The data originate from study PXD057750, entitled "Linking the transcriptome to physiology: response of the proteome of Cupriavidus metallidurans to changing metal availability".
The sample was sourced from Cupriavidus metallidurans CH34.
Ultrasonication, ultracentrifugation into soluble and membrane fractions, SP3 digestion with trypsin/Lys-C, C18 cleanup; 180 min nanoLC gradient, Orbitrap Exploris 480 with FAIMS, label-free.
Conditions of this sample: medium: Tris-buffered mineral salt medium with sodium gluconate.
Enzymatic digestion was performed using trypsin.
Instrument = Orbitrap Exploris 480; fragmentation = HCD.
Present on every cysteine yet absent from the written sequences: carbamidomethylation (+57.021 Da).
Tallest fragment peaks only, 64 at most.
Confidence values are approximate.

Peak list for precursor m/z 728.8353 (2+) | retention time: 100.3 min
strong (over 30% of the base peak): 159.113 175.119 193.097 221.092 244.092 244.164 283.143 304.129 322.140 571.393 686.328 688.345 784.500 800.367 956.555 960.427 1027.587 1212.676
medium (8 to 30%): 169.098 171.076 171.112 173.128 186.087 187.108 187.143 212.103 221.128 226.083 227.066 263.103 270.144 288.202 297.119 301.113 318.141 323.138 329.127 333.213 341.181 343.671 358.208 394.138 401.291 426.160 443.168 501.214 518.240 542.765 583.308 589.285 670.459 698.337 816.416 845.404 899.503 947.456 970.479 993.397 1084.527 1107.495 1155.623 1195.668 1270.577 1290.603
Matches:
1) SVYFDFDSYSVK (0.99)
Mods: none; Formula: C69H93N13O22; Calculated mass: 1455.6558 Da; Share of listed intensity explained: 16%; Cleavages seen: 7 of 11; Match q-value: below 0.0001; Protein's organism: Cupriavidus metallidurans; Measured neutral mass: 1455.656 Da
Interpreted peaks:
ion	m/z
y3	333.213
y5	583.308
y6	698.337
y7	845.404
y8	960.427
y9	1107.495
y10	1270.577
b2	187.108
b2-H2O	169.098
a2	159.113